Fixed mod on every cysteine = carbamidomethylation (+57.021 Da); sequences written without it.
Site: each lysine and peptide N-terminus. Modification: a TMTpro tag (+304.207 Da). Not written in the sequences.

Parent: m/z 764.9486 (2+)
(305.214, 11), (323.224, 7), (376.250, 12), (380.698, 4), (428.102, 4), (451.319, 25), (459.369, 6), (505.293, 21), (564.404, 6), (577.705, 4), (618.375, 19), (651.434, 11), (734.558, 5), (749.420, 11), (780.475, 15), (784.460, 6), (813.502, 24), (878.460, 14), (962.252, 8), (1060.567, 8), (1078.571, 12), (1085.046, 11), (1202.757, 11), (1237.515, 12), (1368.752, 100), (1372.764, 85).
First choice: AEIMESIK
Estimated confidence: 99%
Formula: C55[13C]14H119N11[15N]4O20S
Theoretical neutral mass: 1527.8828 Da
Mass error: -0.1 ppm
Protein match: Structural maintenance of chromosomes protein 1A (SMC1A, Q14683)
Location: 501-508
Taxon: Homo sapiens
Measured neutral mass: 1527.883 Da
Explained peaks: 451.32 (y1 +K), 564.40 (y2 +I), 651.43 (y3 +S), 780.48 (y4 +E), 376.25 (b1 +A), 505.29 (b2 +E), 618.38 (b3 +I), 749.42 (b4 +M), 878.46 (b5 +E), 1078.57 (b7 +SI), 1060.57 (b7-H2O), 305.21 (intact tag)

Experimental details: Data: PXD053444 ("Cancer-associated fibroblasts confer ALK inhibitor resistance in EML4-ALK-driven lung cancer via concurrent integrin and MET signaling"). Biological source: Homo sapiens. Urea lysis, reduction/alkylation, Lys-C digestion, TMTpro 16-plex labelling, pooling, high-pH reversed-phase fractionation into 24 concatenated fractions; nanoLC C18 120-min gradient, Q Exactive HF-X, top-20 DDA. Recorded for this sample: run type: fraction series; extract: whole proteome (no phospho-enrichment); tmt channels: vehicle (DMSO) or ALK inhibitor (AL1), monoculture or coculture with fibroblasts, 4 replicates each; fraction: 15.